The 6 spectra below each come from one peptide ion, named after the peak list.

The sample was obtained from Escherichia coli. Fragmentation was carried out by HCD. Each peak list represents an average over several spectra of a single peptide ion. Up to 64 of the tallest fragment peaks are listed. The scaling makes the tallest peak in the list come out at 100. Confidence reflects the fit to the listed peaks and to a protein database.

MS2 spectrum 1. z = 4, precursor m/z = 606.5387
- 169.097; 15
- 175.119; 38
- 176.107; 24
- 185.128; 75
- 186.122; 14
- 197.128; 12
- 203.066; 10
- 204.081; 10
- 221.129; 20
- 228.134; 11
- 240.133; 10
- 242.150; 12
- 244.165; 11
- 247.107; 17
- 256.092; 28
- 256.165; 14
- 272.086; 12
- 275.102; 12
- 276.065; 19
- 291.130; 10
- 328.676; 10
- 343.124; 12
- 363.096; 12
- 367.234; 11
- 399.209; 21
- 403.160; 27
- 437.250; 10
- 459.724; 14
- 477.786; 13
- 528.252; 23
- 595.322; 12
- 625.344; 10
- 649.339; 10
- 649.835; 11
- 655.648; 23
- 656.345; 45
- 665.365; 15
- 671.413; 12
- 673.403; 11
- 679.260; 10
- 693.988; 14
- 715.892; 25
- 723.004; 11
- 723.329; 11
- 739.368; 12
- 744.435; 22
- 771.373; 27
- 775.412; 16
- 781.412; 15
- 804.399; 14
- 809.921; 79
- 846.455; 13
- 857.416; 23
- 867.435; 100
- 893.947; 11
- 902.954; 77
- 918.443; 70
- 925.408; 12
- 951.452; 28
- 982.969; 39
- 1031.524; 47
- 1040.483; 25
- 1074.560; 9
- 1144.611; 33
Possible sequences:
1. AIASDC(cam)ADGMTK(cm)LIFDKESHR: 99%
PTMs: carbamidomethylation on C6 and carboxymethylation on K12 | Calculated monoisotopic mass: 2422.1257 Da | Explained intensity: 31% | Species: Escherichia coli | Order not fixed by the main ion series: A1-I2, S4-K12, S19-H20
Annotation:
- 169.097; 15 <?>
- 175.119; 38 <y1>
- 176.107; 24 <?>
- 185.128; 75 <b2>
- 186.122; 14 <?>
- 197.128; 12 <?>
- 203.066; 10 <?>
- 204.081; 10 <?>
- 221.129; 20 <?>
- 228.134; 11 <?>
- 240.133; 10 <?>
- 242.150; 12 <?>
- 244.165; 11 <?>
- 247.107; 17 <?>
- 256.092; 28 <?>
- 256.165; 14 <b3>
- 272.086; 12 <?>
- 275.102; 12 <?>
- 276.065; 19 <?>
- 291.130; 10 <?>
- 328.676; 10 <y5++>
- 343.124; 12 <?>
- 363.096; 12 <SDC(cam) internal>
- 367.234; 11 <?>
- 399.209; 21 <y3>
- 403.160; 27 <?>
- 437.250; 10 <?>
- 459.724; 14 <y7++>
- 477.786; 13 <?>
- 528.252; 23 <y4>
- 595.322; 12 <?>
- 625.344; 10 <?>
- 649.339; 10 <?>
- 649.835; 11 <?>
- 655.648; 23 <?>
- 656.345; 45 <y5>
- 665.365; 15 <?>
- 671.413; 12 <?>
- 673.403; 11 <?>
- 679.260; 10 <?>
- 693.988; 14 <?>
- 715.892; 25 <?>
- 723.004; 11 <?>
- 723.329; 11 <y18+++>
- 739.368; 12 <?>
- 744.435; 22 <?>
- 771.373; 27 <y6>
- 775.412; 16 <?>
- 781.412; 15 <?>
- 804.399; 14 <?>
- 809.921; 79 <?>
- 846.455; 13 <?>
- 857.416; 23 <?>
- 867.435; 100 <?>
- 893.947; 11 <?>
- 902.954; 77 <?>
- 918.443; 70 <y7>
- 925.408; 12 <?>
- 951.452; 28 <?>
- 982.969; 39 <?>
- 1031.524; 47 <y8>
- 1040.483; 25 <?>
- 1074.560; 9 <?>
- 1144.611; 33 <y9>

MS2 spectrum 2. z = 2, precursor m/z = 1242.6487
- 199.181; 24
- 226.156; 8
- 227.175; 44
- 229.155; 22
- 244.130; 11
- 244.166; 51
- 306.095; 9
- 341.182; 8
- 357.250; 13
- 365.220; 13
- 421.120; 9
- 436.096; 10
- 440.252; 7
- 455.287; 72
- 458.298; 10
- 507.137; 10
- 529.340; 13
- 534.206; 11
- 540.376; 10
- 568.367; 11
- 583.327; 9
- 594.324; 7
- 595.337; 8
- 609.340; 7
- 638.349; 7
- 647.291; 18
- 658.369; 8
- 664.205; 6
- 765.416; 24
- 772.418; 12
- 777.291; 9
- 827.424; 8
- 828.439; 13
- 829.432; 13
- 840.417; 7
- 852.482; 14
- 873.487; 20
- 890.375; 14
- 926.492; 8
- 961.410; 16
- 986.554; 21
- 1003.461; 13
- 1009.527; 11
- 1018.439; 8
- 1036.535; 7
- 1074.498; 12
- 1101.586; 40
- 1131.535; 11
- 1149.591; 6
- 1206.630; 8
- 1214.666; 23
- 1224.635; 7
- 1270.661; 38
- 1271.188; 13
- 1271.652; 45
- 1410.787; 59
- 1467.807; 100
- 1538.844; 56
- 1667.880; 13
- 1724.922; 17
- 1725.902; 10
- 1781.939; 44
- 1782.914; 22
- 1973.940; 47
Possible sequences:
1. LLIDIC(diox)GGEAGPVIDITNEATLPK: 99%
PTMs: dioxidation on C6 | Calculated monoisotopic mass: 2483.2829 Da | Explained intensity: 65% | Species: Escherichia coli | Order not fixed by the main ion series: I3-D4, P12-V13, P23-K24
Annotation:
- 199.181; 24 <a2>
- 226.156; 8 <y2-H2O>
- 227.175; 44 <b2>
- 229.155; 22 <?>
- 244.130; 11 <?>
- 244.166; 51 <y2>
- 306.095; 9 <?>
- 341.182; 8 <?>
- 357.250; 13 <y3>
- 365.220; 13 <?>
- 421.120; 9 <?>
- 436.096; 10 <?>
- 440.252; 7 <?>
- 455.287; 72 <b4>
- 458.298; 10 <y4>
- 507.137; 10 <?>
- 529.340; 13 <y5>
- 534.206; 11 <?>
- 540.376; 10 <a5>
- 568.367; 11 <b5>
- 583.327; 9 <?>
- 594.324; 7 <?>
- 595.337; 8 <?>
- 609.340; 7 <?>
- 638.349; 7 <?>
- 647.291; 18 <?>
- 658.369; 8 <y6>
- 664.205; 6 <?>
- 765.416; 24 <?>
- 772.418; 12 <y7>
- 777.291; 9 <?>
- 827.424; 8 <?>
- 828.439; 13 <?>
- 829.432; 13 <?>
- 840.417; 7 <?>
- 852.482; 14 <?>
- 873.487; 20 <y8>
- 890.375; 14 <?>
- 926.492; 8 <?>
- 961.410; 16 <?>
- 986.554; 21 <y9>
- 1003.461; 13 <?>
- 1009.527; 11 <?>
- 1018.439; 8 <?>
- 1036.535; 7 <?>
- 1074.498; 12 <b11>
- 1101.586; 40 <y10>
- 1131.535; 11 <?>
- 1149.591; 6 <?>
- 1206.630; 8 <?>
- 1214.666; 23 <y11>
- 1224.635; 7 <?>
- 1270.661; 38 <b13>
- 1271.188; 13 <?>
- 1271.652; 45 <b13 M+1>
- 1410.787; 59 <y13>
- 1467.807; 100 <y14>
- 1538.844; 56 <y15>
- 1667.880; 13 <y16>
- 1724.922; 17 <y17>
- 1725.902; 10 <y17 M+1>
- 1781.939; 44 <y18>
- 1782.914; 22 <y18 M+1>
- 1973.940; 47 <?>

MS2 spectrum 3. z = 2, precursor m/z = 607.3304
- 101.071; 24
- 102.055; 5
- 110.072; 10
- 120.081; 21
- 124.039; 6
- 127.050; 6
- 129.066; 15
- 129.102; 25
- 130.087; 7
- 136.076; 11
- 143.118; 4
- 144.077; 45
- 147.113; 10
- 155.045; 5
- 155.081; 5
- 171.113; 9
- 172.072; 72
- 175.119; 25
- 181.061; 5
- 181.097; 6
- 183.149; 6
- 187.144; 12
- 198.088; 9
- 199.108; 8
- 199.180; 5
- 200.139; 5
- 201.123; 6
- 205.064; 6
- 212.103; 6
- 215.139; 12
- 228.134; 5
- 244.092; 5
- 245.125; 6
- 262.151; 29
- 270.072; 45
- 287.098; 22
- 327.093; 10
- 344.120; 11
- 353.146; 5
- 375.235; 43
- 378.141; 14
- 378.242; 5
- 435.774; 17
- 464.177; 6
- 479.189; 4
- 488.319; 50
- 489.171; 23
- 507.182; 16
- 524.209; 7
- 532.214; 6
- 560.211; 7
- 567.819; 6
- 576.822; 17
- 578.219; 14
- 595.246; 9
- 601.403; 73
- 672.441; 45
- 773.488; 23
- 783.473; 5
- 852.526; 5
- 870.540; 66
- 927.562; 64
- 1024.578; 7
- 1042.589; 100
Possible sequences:
1. (carb)-QDGPTALILSR: 99%
PTMs: carbamylation on the N-terminus | Calculated monoisotopic mass: 1212.6463 Da | Explained intensity: 72% | Species: Escherichia coli | Order not fixed by the main ion series: none
Annotation:
- 101.071; 24 <immonium Q>
- 102.055; 5 <?>
- 110.072; 10 <?>
- 120.081; 21 <?>
- 124.039; 6 <?>
- 127.050; 6 <?>
- 129.066; 15 <?>
- 129.102; 25 <?>
- 130.087; 7 <?>
- 136.076; 11 <?>
- 143.118; 4 <?>
- 144.077; 45 <a1>
- 147.113; 10 <?>
- 155.045; 5 <?>
- 155.081; 5 <GP internal>
- 171.113; 9 <PT-CO internal>
- 172.072; 72 <b1>
- 175.119; 25 <y1>
- 181.061; 5 <?>
- 181.097; 6 <PT-H2O internal>
- 183.149; 6 <?>
- 187.144; 12 <?>
- 198.088; 9 <?>
- 199.108; 8 <PT internal>
- 199.180; 5 <?>
- 200.139; 5 <?>
- 201.123; 6 <LS internal>
- 205.064; 6 <?>
- 212.103; 6 <?>
- 215.139; 12 <?>
- 228.134; 5 <?>
- 244.092; 5 <?>
- 245.125; 6 <y2-NH3>
- 262.151; 29 <y2>
- 270.072; 45 <b2-NH3>
- 287.098; 22 <b2>
- 327.093; 10 <b3-NH3>
- 344.120; 11 <b3>
- 353.146; 5 <?>
- 375.235; 43 <y3>
- 378.141; 14 <?>
- 378.242; 5 <y7-H2O++>
- 435.774; 17 <y8++>
- 464.177; 6 <?>
- 479.189; 4 <?>
- 488.319; 50 <y4>
- 489.171; 23 <?>
- 507.182; 16 <?>
- 524.209; 7 <b5-H2O>
- 532.214; 6 <?>
- 560.211; 7 <?>
- 567.819; 6 <?>
- 576.822; 17 <?>
- 578.219; 14 <?>
- 595.246; 9 <b6-H2O>
- 601.403; 73 <y5>
- 672.441; 45 <y6>
- 773.488; 23 <y7>
- 783.473; 5 <?>
- 852.526; 5 <y8-H2O>
- 870.540; 66 <y8>
- 927.562; 64 <y9>
- 1024.578; 7 <y10-H2O>
- 1042.589; 100 <y10>

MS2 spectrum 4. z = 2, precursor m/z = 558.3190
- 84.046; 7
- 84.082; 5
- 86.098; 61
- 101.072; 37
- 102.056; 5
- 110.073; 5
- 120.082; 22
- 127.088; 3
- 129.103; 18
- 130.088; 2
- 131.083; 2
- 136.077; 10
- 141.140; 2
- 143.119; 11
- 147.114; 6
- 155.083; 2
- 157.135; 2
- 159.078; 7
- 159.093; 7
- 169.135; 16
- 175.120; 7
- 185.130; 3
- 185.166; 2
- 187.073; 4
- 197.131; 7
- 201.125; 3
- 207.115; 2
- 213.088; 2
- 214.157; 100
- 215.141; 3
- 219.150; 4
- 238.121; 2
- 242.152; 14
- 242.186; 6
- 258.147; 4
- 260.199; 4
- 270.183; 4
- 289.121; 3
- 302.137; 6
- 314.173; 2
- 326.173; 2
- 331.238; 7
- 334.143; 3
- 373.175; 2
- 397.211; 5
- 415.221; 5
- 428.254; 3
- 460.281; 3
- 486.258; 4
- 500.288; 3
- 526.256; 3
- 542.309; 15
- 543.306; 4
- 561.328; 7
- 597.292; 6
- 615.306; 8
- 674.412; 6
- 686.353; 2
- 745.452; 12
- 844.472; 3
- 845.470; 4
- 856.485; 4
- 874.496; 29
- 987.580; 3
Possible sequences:
1. (cam)-AIEALTEAIK: 99%
PTMs: carbamidomethylation on the N-terminus | Calculated monoisotopic mass: 1114.6234 Da | Explained intensity: 66% | Species: Escherichia coli | Order not fixed by the main ion series: none
Annotation:
- 84.046; 7 <immonium E-H2O>
- 84.082; 5 <immonium K-NH3>
- 86.098; 61 <immonium L/I>
- 101.072; 37 <a1>
- 102.056; 5 <immonium E>
- 110.073; 5 <?>
- 120.082; 22 <?>
- 127.088; 3 <?>
- 129.103; 18 <y1-H2O>
- 130.088; 2 <y1-NH3>
- 131.083; 2 <?>
- 136.077; 10 <?>
- 141.140; 2 <?>
- 143.119; 11 <?>
- 147.114; 6 <y1>
- 155.083; 2 <?>
- 157.135; 2 <AL-CO internal>
- 159.078; 7 <?>
- 159.093; 7 <?>
- 169.135; 16 <?>
- 175.120; 7 <?>
- 185.130; 3 <AL internal>
- 185.166; 2 <?>
- 187.073; 4 <?>
- 197.131; 7 <LT-H2O internal>
- 201.125; 3 <?>
- 207.115; 2 <?>
- 213.088; 2 <?>
- 214.157; 100 <a2>
- 215.141; 3 <LT internal>
- 219.150; 4 <?>
- 238.121; 2 <?>
- 242.152; 14 <b2>
- 242.186; 6 <y2-H2O>
- 258.147; 4 <?>
- 260.199; 4 <y2>
- 270.183; 4 <?>
- 289.121; 3 <?>
- 302.137; 6 <TEA internal>
- 314.173; 2 <IEA internal>
- 326.173; 2 <?>
- 331.238; 7 <y3>
- 334.143; 3 <?>
- 373.175; 2 <?>
- 397.211; 5 <?>
- 415.221; 5 <EALT internal>
- 428.254; 3 <?>
- 460.281; 3 <y4>
- 486.258; 4 <?>
- 500.288; 3 <?>
- 526.256; 3 <?>
- 542.309; 15 <?>
- 543.306; 4 <?>
- 561.328; 7 <y5>
- 597.292; 6 <?>
- 615.306; 8 <?>
- 674.412; 6 <y6>
- 686.353; 2 <?>
- 745.452; 12 <y7>
- 844.472; 3 <?>
- 845.470; 4 <?>
- 856.485; 4 <y8-H2O>
- 874.496; 29 <y8>
- 987.580; 3 <y9>

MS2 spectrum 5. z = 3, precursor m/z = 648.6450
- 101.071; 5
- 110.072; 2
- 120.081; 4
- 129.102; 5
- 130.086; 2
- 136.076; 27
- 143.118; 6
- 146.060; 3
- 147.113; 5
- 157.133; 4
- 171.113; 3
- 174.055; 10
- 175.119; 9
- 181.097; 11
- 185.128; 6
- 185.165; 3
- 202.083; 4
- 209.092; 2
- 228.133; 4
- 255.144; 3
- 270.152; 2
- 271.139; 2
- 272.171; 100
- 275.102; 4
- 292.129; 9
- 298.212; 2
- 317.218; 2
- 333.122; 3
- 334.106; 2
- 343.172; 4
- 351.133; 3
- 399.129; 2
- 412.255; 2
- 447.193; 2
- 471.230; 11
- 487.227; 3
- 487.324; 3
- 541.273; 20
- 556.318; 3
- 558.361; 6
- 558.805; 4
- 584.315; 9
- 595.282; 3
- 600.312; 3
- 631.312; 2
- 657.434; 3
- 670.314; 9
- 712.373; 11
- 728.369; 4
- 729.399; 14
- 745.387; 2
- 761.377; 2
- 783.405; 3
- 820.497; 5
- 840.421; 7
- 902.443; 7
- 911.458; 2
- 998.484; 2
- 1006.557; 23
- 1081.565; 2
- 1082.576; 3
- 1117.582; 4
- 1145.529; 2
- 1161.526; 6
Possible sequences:
1. RADQIQW(triox)SAGIEPGDPR: 99%
PTMs: trioxidation on W7 | Calculated monoisotopic mass: 1942.9133 Da | Explained intensity: 49% | Species: Escherichia coli | Order not fixed by the main ion series: R1-D3, P13-D15
Annotation:
- 101.071; 5 <immonium Q>
- 110.072; 2 <?>
- 120.081; 4 <?>
- 129.102; 5 <?>
- 130.086; 2 <?>
- 136.076; 27 <?>
- 143.118; 6 <GI-CO internal>
- 146.060; 3 <?>
- 147.113; 5 <?>
- 157.133; 4 <?>
- 171.113; 3 <GI internal>
- 174.055; 10 <?>
- 175.119; 9 <y1>
- 181.097; 11 <?>
- 185.128; 6 <?>
- 185.165; 3 <?>
- 202.083; 4 <?>
- 209.092; 2 <?>
- 228.133; 4 <?>
- 255.144; 3 <y2-NH3>
- 270.152; 2 <?>
- 271.139; 2 <y5++>
- 272.171; 100 <y2>
- 275.102; 4 <?>
- 292.129; 9 <?>
- 298.212; 2 <?>
- 317.218; 2 <?>
- 333.122; 3 <?>
- 334.106; 2 <?>
- 343.172; 4 <b3>
- 351.133; 3 <?>
- 399.129; 2 <?>
- 412.255; 2 <?>
- 447.193; 2 <?>
- 471.230; 11 <b4>
- 487.227; 3 <?>
- 487.324; 3 <?>
- 541.273; 20 <y5>
- 556.318; 3 <a5>
- 558.361; 6 <?>
- 558.805; 4 <?>
- 584.315; 9 <b5>
- 595.282; 3 <?>
- 600.312; 3 <?>
- 631.312; 2 <?>
- 657.434; 3 <?>
- 670.314; 9 <y6>
- 712.373; 11 <b6>
- 728.369; 4 <?>
- 729.399; 14 <?>
- 745.387; 2 <?>
- 761.377; 2 <?>
- 783.405; 3 <y7>
- 820.497; 5 <?>
- 840.421; 7 <y8>
- 902.443; 7 <?>
- 911.458; 2 <y9>
- 998.484; 2 <y10>
- 1006.557; 23 <?>
- 1081.565; 2 <?>
- 1082.576; 3 <?>
- 1117.582; 4 <?>
- 1145.529; 2 <?>
- 1161.526; 6 <b10>

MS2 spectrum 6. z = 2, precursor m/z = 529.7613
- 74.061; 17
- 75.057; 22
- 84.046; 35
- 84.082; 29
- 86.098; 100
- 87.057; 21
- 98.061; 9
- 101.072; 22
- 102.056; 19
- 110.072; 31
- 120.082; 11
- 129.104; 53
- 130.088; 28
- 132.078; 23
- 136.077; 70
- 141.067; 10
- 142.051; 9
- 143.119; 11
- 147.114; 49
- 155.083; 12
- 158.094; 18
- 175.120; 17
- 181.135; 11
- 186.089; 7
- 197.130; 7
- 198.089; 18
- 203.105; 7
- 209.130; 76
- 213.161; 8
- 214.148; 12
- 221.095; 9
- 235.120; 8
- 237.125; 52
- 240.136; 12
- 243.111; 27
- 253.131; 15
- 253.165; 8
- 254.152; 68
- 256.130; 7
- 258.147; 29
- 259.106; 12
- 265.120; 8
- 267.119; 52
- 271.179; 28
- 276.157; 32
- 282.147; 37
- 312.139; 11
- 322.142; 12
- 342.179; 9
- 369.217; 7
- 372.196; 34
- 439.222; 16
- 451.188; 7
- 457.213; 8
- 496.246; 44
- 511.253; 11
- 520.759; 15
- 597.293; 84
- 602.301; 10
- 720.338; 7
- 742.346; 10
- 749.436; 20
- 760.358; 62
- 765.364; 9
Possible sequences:
1. (cam)-QLYTGYEK: 99%
PTMs: carbamidomethylation on the N-terminus | Calculated monoisotopic mass: 1057.5080 Da | Explained intensity: 59% | Species: Escherichia coli | Order not fixed by the main ion series: none
Annotation:
- 74.061; 17 <immonium T>
- 75.057; 22 <?>
- 84.046; 35 <immonium E-H2O>
- 84.082; 29 <immonium K-NH3>
- 86.098; 100 <immonium L/I>
- 87.057; 21 <?>
- 98.061; 9 <?>
- 101.072; 22 <immonium Q>
- 102.056; 19 <immonium E>
- 110.072; 31 <?>
- 120.082; 11 <?>
- 129.104; 53 <y1-H2O>
- 130.088; 28 <y1-NH3>
- 132.078; 23 <?>
- 136.077; 70 <immonium Y>
- 141.067; 10 <?>
- 142.051; 9 <?>
- 143.119; 11 <?>
- 147.114; 49 <y1>
- 155.083; 12 <?>
- 158.094; 18 <a1>
- 175.120; 17 <?>
- 181.135; 11 <?>
- 186.089; 7 <b1>
- 197.130; 7 <?>
- 198.089; 18 <?>
- 203.105; 7 <?>
- 209.130; 76 <?>
- 213.161; 8 <?>
- 214.148; 12 <?>
- 221.095; 9 <GY internal>
- 235.120; 8 <?>
- 237.125; 52 <YT-CO internal>
- 240.136; 12 <?>
- 243.111; 27 <?>
- 253.131; 15 <?>
- 253.165; 8 <?>
- 254.152; 68 <?>
- 256.130; 7 <?>
- 258.147; 29 <y2-H2O>
- 259.106; 12 <?>
- 265.120; 8 <YT internal>
- 267.119; 52 <?>
- 271.179; 28 <a2>
- 276.157; 32 <y2>
- 282.147; 37 <b2-NH3>
- 312.139; 11 <?>
- 322.142; 12 <YTG internal>
- 342.179; 9 <?>
- 369.217; 7 <?>
- 372.196; 34 <?>
- 439.222; 16 <y3>
- 451.188; 7 <TGYE internal>
- 457.213; 8 <?>
- 496.246; 44 <y4>
- 511.253; 11 <?>
- 520.759; 15 <parent-H2O++>
- 597.293; 84 <y5>
- 602.301; 10 <b5-H2O>
- 720.338; 7 <?>
- 742.346; 10 <y6-H2O>
- 749.436; 20 <?>
- 760.358; 62 <y6>
- 765.364; 9 <b6-H2O>